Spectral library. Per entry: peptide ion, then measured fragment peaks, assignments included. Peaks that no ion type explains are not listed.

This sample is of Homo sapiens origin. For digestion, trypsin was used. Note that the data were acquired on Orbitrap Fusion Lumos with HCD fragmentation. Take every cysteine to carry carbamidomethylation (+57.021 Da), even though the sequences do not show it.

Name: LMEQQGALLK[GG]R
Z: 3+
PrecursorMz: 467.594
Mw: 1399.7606
mass_to_charge: [530.342, 217.136, 643.425, 175.118, 771.480, 714.460, 899.531, 245.132, 417.255]
h: [100, 97, 61, 55, 48, 35, 26, 24, 23]
assignment: ["y3", "a2", "y4", "y1", "y6", "y5", "y7", "b2", "y2"]
Probability correct: 0.99

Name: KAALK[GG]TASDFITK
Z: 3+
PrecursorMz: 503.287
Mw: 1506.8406
mass_to_charge: [710.374, 129.102, 781.410, 248.161, 882.452, 508.305, 147.112, 384.262, 130.085]
h: [100, 52, 52, 34, 29, 27, 25, 18, 12]
assignment: ["y6", "y1-H2O", "y7", "y2", "y8", "y4", "y1", "b4", "y1-NH3"]
Probability correct: 0.85
Other possibilities: K[GG]AALKTASDFITK (confidence 0.15)

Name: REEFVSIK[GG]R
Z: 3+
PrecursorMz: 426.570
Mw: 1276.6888
mass_to_charge: [562.262, 617.374, 415.194, 120.080, 417.256, 175.118, 534.267, 530.340, 661.332, 633.331, 748.370, 730.360]
h: [100, 97, 65, 33, 29, 24, 23, 22, 18, 17, 14, 9]
assignment: ["b4", "y4", "b3", "imm F", "y2", "y1", "a4", "y3", "b5", "a5", "b6", "b6-H2O"]
Probability correct: 0.99